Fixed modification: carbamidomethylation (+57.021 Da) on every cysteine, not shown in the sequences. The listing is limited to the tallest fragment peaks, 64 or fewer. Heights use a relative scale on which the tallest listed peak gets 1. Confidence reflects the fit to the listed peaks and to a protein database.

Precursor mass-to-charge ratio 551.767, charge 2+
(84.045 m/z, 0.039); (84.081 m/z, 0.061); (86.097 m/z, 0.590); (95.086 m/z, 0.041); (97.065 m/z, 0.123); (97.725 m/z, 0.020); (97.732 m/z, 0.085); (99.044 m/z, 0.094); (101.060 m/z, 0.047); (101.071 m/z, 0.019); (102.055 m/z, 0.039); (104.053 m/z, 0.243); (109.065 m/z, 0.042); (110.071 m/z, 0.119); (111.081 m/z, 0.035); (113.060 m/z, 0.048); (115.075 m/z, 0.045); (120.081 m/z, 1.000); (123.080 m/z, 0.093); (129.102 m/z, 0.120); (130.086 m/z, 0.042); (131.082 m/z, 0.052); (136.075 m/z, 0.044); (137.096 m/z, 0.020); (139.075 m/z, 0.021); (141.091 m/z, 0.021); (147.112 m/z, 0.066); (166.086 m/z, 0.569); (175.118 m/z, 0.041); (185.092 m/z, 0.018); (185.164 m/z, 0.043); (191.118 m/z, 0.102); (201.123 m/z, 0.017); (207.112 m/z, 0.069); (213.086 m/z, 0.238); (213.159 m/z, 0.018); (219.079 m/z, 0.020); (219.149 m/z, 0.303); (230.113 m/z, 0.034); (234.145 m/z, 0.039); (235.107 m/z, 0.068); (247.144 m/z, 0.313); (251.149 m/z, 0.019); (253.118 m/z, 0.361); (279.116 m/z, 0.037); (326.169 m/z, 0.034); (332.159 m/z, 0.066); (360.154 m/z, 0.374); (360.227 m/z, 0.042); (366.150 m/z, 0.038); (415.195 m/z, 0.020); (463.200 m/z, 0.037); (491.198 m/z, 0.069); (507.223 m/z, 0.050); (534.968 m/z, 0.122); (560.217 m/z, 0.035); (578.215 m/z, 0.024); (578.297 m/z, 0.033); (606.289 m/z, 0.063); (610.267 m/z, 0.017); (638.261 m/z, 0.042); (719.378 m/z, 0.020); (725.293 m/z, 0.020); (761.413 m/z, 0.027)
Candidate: FVIPDFMSF 98%
Modifications: none
Calculated mass: 1101.5205 Da
Intensity explained: 67%
Cleavages seen: 5 of 8
Organism: Mus musculus
Neutral mass: 1101.519 Da
Order not shown by the fragments: F1-V2, P4-F6
Marked peaks: 86.10 -> imm L/I; 104.05 -> imm M; 120.08 -> imm F; 166.09 -> y1; 185.09 -> internal PD-CO; 185.16 -> internal VI-CO; 213.09 -> internal PD; 213.16 -> internal VI; 219.08 -> internal MS; 219.15 -> a2; 235.11 -> y2-H2O; 247.14 -> b2; 253.12 -> y2; 279.12 -> internal FM; 326.17 -> internal IPD; 360.15 -> internal PDF; 360.23 -> b3; 366.15 -> y3-H2O; 491.20 -> internal PDFM; 719.38 -> b6; 725.29 -> y6-H2O

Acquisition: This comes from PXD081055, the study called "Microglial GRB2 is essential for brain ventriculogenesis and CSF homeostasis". The material is from Mus musculus. Experimental condition: material: whole brain; genotype: wild type (Grb2 fl/fl control). Peptides were produced with trypsin as the protease. Note that the data were acquired on Q Exactive Plus with HCD fragmentation.